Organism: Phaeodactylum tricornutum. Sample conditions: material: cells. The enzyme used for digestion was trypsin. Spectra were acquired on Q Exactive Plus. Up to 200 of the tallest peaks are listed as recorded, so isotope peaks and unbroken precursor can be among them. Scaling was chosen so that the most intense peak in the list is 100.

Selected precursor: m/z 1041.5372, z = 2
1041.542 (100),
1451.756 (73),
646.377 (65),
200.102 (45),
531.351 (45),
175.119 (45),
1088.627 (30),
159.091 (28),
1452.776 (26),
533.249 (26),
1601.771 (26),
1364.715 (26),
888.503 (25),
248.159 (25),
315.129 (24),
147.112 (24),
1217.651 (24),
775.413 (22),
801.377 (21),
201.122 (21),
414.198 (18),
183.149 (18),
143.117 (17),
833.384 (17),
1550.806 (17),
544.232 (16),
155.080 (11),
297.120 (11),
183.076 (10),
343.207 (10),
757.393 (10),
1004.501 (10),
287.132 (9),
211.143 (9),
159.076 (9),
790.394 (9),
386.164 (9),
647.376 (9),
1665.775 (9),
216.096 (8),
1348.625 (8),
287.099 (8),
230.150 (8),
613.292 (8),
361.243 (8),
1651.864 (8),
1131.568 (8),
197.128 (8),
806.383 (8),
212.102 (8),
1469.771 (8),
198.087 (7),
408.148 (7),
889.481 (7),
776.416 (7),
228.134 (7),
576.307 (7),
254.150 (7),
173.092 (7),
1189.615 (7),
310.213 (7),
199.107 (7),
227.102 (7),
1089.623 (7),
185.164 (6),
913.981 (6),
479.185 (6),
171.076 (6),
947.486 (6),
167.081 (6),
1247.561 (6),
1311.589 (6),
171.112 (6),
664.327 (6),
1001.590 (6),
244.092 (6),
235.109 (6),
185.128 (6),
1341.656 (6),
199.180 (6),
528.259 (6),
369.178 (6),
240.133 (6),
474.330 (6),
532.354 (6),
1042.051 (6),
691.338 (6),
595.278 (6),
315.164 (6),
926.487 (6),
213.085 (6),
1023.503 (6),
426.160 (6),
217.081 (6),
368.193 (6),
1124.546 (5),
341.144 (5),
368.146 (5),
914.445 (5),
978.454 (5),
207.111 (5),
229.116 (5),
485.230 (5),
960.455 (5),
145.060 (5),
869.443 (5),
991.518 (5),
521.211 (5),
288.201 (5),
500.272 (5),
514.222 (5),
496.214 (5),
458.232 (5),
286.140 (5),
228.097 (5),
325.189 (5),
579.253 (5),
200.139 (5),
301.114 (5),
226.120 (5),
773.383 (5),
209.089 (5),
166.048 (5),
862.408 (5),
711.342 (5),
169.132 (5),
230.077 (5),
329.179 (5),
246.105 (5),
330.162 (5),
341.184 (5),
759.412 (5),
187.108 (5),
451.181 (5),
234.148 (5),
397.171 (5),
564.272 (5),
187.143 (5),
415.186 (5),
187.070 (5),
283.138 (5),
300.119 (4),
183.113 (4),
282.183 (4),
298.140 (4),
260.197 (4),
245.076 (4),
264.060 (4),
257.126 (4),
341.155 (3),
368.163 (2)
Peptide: AQSGSTVSFESLLEN(deam)GLITK
Estimated confidence: 99%
Modified residues: deamidation on N15 | Molecular formula: C90H148N22O34 | Bonds covered: 17 of 19 | From protein: Large ribosomal subunit protein uL15/eL18 domain-containing protein (PTTT1_LOCUS48190, A0A8J9X6P0) | Order taken from the database: A1-Q2, G4-S5
Marked peaks: 147.112 is y(1), 248.159 is y(2), 361.243 is y(3), 474.330 is y(4), 531.351 is y(5), 646.377 is y(6), 775.413 is y(7), 888.503 is y(8), 1001.590 is y(9), 1088.627 is y(10), 1217.651 is y(11), 1364.715 is y(12), 1451.756 is y(13), 1550.806 is y(14), 1651.864 is y(15), 200.102 is b(2), 287.132 is b(3), 230.150 is y(2)-H2O, 757.393 is y(7)-H2O, 889.481 is y(17)-H2O^2+, 183.076 is b(2)-NH3, 514.222 is b(6)-H2O, 613.292 is b(7)-H2O, 143.117 is internal GL-CO, 145.060 is internal SG, 171.112 is internal GL, 183.113 is internal TV-H2O, 187.108 is internal VS, 198.087 is internal QS-H2O, 201.122 is internal TV, 207.111 is internal SF-CO, 216.096 is internal QS, 217.081 is internal ES, 228.097 is internal GST-H2O, 235.109 is internal SF, 245.076 is internal EN(deam), 246.105 is internal GST, 286.140 is internal N(deam)GL, 330.162 is internal ESL, 451.181 is internal SFES, 532.354 is y(5) 13C, 647.376 is y(6) 13C, 776.416 is y(7) 13C, 1089.623 is y(10) 13C